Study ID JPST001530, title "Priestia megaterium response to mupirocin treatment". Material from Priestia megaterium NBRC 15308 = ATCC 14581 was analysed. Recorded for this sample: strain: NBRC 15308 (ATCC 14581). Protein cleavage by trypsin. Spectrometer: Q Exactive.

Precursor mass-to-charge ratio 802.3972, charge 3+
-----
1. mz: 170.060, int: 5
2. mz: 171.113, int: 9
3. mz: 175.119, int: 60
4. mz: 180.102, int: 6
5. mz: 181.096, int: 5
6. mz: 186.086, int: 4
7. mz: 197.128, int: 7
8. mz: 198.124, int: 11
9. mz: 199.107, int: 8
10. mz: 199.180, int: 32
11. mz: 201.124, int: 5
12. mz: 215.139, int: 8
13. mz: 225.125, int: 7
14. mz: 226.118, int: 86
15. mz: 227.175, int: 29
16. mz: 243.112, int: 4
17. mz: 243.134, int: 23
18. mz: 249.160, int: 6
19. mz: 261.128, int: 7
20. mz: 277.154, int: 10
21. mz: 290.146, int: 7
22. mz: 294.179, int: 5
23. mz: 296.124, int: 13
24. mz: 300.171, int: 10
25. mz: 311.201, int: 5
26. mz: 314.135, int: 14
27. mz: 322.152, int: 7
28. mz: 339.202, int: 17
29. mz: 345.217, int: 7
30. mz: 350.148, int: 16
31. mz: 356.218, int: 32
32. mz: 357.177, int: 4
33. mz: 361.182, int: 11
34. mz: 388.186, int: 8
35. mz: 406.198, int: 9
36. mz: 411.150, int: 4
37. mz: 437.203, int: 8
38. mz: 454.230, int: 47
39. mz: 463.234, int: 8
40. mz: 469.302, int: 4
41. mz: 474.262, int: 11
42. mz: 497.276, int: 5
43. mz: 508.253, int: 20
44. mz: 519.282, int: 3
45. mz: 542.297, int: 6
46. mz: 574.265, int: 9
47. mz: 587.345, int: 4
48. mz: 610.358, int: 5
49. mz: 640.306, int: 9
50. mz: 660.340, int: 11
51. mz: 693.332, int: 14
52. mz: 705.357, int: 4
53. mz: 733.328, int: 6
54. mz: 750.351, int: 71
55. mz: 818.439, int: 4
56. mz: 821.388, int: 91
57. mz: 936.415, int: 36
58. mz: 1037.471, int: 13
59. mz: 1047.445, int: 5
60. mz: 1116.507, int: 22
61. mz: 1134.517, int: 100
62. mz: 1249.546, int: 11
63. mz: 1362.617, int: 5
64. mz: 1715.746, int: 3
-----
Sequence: LLELYWPQIDPTDAGGQFADR 0.99
Chemical formula: C110H161N27O34 | Precursor mass error: -0.1 ppm | Matched intensity: 86% | Bonds covered: 16 of 20 | Taxon: Priestia megaterium | Observed mass: 2404.170 Da
Interpreted peaks: {"y1": 175.119, "y2": 290.146, "y3": 361.182, "y3²⁺": 181.096, "y4": 508.253, "y6": 693.332, "y7": 750.351, "y8": 821.388, "y9": 936.415, "y10": 1037.471, "y11": 1134.517, "y12": 1249.546, "y13": 1362.617, "b2": 227.175, "b3": 356.218, "b4": 469.302, "b6": 818.439, "y7-NH3": 733.328, "y11-H2O": 1116.507, "a2": 199.180, "int. PT-CO": 171.113, "int. GQ": 186.086, "int. PQ-CO": 198.124, "int. PT": 199.107, "int. LE-CO": 215.139, "int. LE-H2O": 225.125, "int. PQ": 226.118, "int. LE": 243.134, "int. LY-CO": 249.160, "int. LY": 277.154, "int. DPT-H2O": 296.124, "int. DPT": 314.135, "int. YW-CO": 322.152, "int. PQI": 339.202, "int. YW": 350.148, "int. QID": 357.177, "int. ELY-H2O": 388.186, "int. ELY": 406.198, "int. PQID": 454.230, "int. LYW": 463.234, "int. LELY": 519.282}